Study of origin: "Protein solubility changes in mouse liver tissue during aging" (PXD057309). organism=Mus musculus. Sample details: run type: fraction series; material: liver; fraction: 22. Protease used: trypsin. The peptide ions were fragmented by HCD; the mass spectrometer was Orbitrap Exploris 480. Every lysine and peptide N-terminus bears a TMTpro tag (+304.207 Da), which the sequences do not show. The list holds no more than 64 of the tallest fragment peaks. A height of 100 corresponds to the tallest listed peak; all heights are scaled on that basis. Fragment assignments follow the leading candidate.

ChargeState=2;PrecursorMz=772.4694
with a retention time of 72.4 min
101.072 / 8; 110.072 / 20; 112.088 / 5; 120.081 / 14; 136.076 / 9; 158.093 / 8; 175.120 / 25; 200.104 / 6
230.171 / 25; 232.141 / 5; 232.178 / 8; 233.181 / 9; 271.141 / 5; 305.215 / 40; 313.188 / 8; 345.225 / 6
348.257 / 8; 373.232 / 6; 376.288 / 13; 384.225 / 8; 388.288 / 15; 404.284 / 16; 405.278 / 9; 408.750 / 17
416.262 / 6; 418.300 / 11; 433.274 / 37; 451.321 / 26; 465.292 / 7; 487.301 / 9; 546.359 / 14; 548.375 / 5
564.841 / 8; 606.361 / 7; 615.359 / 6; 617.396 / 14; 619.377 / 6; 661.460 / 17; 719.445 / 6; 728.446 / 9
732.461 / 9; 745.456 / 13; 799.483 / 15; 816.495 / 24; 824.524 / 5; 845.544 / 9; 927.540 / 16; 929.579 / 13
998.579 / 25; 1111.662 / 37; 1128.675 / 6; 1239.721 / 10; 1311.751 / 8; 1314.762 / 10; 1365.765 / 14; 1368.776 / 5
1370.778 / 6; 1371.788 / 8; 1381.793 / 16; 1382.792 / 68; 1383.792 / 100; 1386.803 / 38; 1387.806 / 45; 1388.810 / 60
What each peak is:
| m/z | ion |
|---|---|
| 101.072 | imm. Q |
| 112.088 | imm. R-NH3 |
| 158.093 | y1-NH3 |
| 175.120 | y1 |
| 232.141 | y2 |
| 271.141 | int(AQA) |
| 305.215 | whole tag |
| 313.188 | int(LAQ) |
| 345.225 | y3 |
| 384.225 | int(LAQA) |
| 405.278 | a1 |
| 416.262 | y4 |
| 433.274 | b1 |
| 487.301 | y5 |
| 546.359 | b2 |
| 615.359 | y6 |
| 617.396 | b3 |
| 728.446 | y7 |
| 745.456 | b4 |
| 799.483 | y8 |
| 816.495 | b5 |
| 927.540 | y9 |
| 929.579 | b6 |
| 998.579 | y10 |
| 1111.662 | y11 |
| 1128.675 | b8 |
Best candidate: QLAQALQAALGR
P(correct): 99%
Monoisotopic mass: 1542.9167 Da
Explained intensity: 36%
Protein's organism: Mus musculus
Precursor neutral mass: 1542.924 Da